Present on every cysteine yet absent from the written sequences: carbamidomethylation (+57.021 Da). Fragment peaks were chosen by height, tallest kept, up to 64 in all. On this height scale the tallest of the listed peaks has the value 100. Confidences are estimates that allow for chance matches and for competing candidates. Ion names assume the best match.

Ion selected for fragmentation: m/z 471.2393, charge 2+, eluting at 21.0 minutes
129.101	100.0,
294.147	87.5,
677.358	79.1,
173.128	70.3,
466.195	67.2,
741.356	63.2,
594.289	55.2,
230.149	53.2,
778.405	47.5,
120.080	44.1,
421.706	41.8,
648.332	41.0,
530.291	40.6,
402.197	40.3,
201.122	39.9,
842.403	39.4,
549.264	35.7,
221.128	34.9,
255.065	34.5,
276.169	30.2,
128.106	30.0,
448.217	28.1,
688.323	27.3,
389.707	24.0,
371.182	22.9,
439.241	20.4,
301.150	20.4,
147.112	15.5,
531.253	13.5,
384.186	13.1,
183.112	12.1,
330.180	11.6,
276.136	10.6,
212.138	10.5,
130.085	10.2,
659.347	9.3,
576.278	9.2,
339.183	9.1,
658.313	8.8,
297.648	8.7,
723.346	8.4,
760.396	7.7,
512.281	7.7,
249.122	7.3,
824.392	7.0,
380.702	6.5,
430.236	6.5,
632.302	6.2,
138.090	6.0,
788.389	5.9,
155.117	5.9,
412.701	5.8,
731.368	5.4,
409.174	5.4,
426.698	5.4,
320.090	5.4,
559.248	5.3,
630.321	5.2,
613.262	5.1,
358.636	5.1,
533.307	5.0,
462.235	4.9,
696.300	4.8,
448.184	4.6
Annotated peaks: 147.112 (y1 +K), 294.147 (y2 +M(ox)), 409.174 (y3 +D), 466.195 (y4 +G), 594.289 (y5 +K), 297.648 (y5^2), 741.356 (y6 +F), 371.182 (y6^2), 842.403 (y7 +T), 421.706 (y7^2), 201.122 (b2 +VT), 533.307 (b5 +FKG), 648.332 (b6 +D), 129.101 (y1-H2O), 130.085 (y1-NH3), 230.149 (y2-CH4SO), 276.136 (y2-H2O), 402.197 (y4-CH4SO), 448.184 (y4-H2O), 530.291 (y5-CH4SO), 576.278 (y5-H2O), 677.358 (y6-CH4SO), 723.346 (y6-H2O), 339.183 (y6-CH4SO^2), 778.405 (y7-CH4SO), 824.392 (y7-H2O), 389.707 (y7-CH4SO^2), 412.701 (y7-H2O^2), 183.112 (b2-H2O), 330.180 (b3-H2O), 630.321 (b6-H2O), 731.368 (b7-CH4SO), 173.128 (a2), 439.241 (precursor-CH4SO^2), 462.235 (precursor-H2O^2), 221.128 (internal TF-CO), 249.122 (internal TF), 276.169 (internal FK), 301.150 (internal KGD), 320.090 (internal GDM(ox)), 448.217 (internal FKGD), 120.080 (imm F)
Interpretation: VTFKGDM(ox)K
Chance of being right: 99%
Elemental formula: C41H68N10O13S | Monoisotopic mass: 940.4688 Da | Precursor error: -5.0 ppm | Cleavages seen: 7 of 7 | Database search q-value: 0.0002 | From protein: Aconitase (Fjoh_1951, A5FII7) | Residues: 571-578

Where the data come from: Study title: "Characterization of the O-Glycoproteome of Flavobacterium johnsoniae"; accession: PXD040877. This one is from Flavobacterium johnsoniae UW101. The protease here was trypsin. MS/MS acquired on Orbitrap Fusion Lumos.